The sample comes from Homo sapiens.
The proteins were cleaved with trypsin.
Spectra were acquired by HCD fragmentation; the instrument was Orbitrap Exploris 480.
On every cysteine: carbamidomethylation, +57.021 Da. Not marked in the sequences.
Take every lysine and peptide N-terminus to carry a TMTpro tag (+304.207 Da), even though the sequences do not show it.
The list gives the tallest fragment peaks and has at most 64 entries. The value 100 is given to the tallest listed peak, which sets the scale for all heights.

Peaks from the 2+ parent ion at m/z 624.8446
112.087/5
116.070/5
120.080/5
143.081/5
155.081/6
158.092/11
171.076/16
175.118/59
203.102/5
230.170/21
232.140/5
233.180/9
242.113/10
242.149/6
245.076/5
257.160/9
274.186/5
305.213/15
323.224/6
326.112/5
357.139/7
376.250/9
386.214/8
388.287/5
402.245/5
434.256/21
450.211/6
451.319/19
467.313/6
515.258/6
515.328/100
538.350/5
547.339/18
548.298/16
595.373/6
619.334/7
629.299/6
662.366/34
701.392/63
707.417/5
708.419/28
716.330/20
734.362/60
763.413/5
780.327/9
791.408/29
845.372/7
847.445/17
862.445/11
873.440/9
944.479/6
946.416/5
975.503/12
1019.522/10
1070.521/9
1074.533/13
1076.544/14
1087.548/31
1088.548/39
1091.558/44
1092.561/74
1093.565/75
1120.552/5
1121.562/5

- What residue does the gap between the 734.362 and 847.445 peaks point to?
  The distance between the peaks is 113.083, which fits the residue mass of leucine or isoleucine (L/I), 113.084.

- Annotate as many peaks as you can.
  175.118 -> y1, 274.186 -> y2, 402.245 -> y3, 515.328 -> y4, 701.392 -> y6, 873.440 -> y8, 376.250 -> b1, 548.298 -> b3, 619.334 -> b4, 734.362 -> b5, 847.445 -> b6, 975.503 -> b7, 158.092 -> y1-NH3, 257.160 -> y2-NH3, 112.087 -> imm. R-NH3, 305.213 -> intact tag

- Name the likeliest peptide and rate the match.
  AGDADLQVR
Estimated confidence: 0.99
Lower-ranked matches: none in contention

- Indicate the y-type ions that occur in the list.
  y1, y2, y3, y4, y6 and y8.

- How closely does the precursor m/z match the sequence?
  m/z calculated: 624.8470. Resulting error: -3.8 ppm.

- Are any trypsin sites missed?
  Missed cleavages: none.